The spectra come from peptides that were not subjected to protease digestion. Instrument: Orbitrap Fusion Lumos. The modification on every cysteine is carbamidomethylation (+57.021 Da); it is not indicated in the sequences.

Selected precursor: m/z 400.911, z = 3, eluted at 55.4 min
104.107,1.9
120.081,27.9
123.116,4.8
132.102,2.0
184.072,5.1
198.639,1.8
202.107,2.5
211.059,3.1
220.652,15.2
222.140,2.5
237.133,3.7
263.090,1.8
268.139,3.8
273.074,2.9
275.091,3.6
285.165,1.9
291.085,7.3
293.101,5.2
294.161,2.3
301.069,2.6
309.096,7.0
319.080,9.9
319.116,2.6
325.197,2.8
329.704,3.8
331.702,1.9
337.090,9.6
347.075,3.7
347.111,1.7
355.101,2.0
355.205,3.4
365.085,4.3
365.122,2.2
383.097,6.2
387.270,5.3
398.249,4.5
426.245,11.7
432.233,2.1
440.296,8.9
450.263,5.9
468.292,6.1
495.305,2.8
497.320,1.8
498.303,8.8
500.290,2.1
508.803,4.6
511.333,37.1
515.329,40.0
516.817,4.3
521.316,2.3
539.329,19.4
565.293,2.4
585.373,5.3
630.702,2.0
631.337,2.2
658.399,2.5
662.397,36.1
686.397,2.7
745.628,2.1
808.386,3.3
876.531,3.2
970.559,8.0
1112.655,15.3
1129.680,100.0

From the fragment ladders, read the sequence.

For precursor m/z 400.911 and charge 3+: neutral mass 1199.711 Da.

y series from the C-terminal end, starting value H2O + H+ (19.018):
y1 132.102: +113.084 = L/I
y3 387.270: +255.168 = possibly R + V
y4 515.329: +128.059 = Q
y5 662.397: +147.068 = F
y7 876.531: +214.134 = possibly L/I + T
y9 1129.680: +253.149 = possibly P + R
What remains between the final y ion and the whole peptide (MH+)? 71.04 = A

b series, reading in from the N-terminus, initial value a proton (1.007):
b? 325.197: +324.190 = an open gap
b? 426.245: +101.048 = T
b? 539.329: +113.084 = L/I
b? 686.397: +147.068 = F
b? 970.559: +284.162 = possibly Q + R
Interval from the last b ion to the full peptide (MH+ less H2O): 212.15 = possibly L/I + V

From b 970.559, y 387.270 and the neutral mass: 156.10 = R
From b 970.559, y 132.102 and the neutral mass: 99.06 = V

Together the steps give A<253.149>TLFQRVL, with each open stretch written as its mass. L stands for leucine or isoleucine, which have the same mass.

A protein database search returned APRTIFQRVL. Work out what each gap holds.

253.149: PR, 253.154 by calculation
The whole peptide comes to 1199.714 Da, against 1199.711 measured.

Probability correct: 99%
Annotated peaks: 1129.68 y9, 515.33 y4, 511.33 a5, 662.40 y5, 120.08 Imm-F, 539.33 b5, 1112.66 y9-NH3, 426.25 b4, 498.30 y4-NH3, 970.56 b8, 468.29 int PRTI, 387.27 y3, 398.25 a4, 516.82 y8^2+, 355.21 int PRT, 876.53 y7, 325.20 b3, 686.40 b6, 658.40 a6, 521.32 b5-H2O, 432.23 int FQR, 132.10 y1, 331.70 y5^2+, 285.17 int QR, 497.32 y4-H2O